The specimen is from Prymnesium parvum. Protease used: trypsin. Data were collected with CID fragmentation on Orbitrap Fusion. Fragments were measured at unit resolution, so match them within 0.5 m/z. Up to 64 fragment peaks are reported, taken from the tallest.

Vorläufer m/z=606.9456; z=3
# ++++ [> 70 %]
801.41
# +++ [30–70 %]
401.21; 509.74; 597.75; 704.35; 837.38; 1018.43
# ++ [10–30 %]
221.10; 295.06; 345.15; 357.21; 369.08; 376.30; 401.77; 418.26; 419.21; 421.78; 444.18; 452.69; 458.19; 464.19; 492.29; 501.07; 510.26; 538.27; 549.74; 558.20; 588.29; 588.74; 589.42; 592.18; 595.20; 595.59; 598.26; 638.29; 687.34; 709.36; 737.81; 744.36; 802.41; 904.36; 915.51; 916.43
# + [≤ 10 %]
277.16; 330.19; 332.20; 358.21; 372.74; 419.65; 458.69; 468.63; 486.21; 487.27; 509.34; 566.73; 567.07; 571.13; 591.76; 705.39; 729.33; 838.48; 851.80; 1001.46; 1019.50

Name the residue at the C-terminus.
Lysine (K).

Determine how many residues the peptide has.
The peptide has 16 residues.

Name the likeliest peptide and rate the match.
KEDTNVGC[Carbamidomethyl]NPPDFPTK (99%)

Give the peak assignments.
mz,ion
345.15,y3 or a3
372.74,b7^2
401.21,y7^2
452.69,b8^2
458.19,y8^2
492.29,y4
509.74,b9^2
538.27,y9^2
566.73,y10^2
588.29,b5
597.75,b11-18^2
687.34,b6
704.35,y6
705.39,y6 iso1
737.81,b13^2
744.36,b7
801.41,y7
802.41,y7 iso1
904.36,b8
915.51,y8
916.43,y8 iso1
1018.43,b9
1019.50,b9 iso1